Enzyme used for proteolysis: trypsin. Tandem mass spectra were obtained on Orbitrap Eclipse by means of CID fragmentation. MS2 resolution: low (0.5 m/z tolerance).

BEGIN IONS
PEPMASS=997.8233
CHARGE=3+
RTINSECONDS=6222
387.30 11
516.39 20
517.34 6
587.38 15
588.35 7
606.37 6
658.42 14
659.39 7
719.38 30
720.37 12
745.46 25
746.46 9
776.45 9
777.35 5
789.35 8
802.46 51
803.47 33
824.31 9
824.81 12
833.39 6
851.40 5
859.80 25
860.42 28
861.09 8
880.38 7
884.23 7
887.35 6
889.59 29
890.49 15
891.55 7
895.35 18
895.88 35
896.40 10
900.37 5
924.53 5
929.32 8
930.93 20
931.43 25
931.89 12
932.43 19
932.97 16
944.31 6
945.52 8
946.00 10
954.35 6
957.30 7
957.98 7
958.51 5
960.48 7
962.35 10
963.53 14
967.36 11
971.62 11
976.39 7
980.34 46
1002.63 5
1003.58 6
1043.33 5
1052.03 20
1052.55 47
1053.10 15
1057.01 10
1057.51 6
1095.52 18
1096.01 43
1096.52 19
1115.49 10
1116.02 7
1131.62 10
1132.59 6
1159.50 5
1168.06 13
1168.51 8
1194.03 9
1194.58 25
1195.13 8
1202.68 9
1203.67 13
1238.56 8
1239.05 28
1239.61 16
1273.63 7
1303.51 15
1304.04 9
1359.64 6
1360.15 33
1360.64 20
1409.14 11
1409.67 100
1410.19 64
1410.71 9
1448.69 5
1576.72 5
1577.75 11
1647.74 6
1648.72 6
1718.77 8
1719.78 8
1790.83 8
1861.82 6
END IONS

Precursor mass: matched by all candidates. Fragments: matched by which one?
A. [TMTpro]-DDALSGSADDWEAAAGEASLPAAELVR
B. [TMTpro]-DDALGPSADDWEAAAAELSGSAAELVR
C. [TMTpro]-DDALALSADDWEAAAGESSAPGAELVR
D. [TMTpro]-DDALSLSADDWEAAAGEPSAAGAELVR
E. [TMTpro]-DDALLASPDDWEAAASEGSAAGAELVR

B - [TMTpro]-DDALGPSADDWEAAAAELSGSAAELVR. Match counts for b and y ions: 7 for A, 19 for B, 8 for C, 8 for D and 10 for E.

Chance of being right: 99%
Ion assignments: 387.30 y3, 516.39 y4, 587.38 y5, 606.37 b3, 658.42 y6, 659.39 y6 iso1, 719.38 b4, 720.37 b4 iso1, 745.46 y7, 746.46 y7 iso1, 776.45 b5, 777.35 b5 iso1, 802.46 y8, 803.47 y8 iso1, 824.81 b13^2+, 859.80 b14^2+, 889.59 y9, 890.49 y9 iso1, 895.88 b15^2+, 931.43 b16^2+, 960.48 b7, 1002.63 y10, 1003.58 a8, 1052.03 b18^2+, 1096.01 b19^2+, 1131.62 y11, 1132.59 y11 iso1, 1194.03 y24^2+ or b22-H2O^2+, 1202.68 y12, 1239.05 b23^2+, 1273.63 y13, 1303.51 b24^2+, 1359.64 b25^2+, 1409.67 b26^2+, 1576.72 b12, 1647.74 b13, 1648.72 b13 iso1, 1718.77 b14, 1719.78 b14 iso1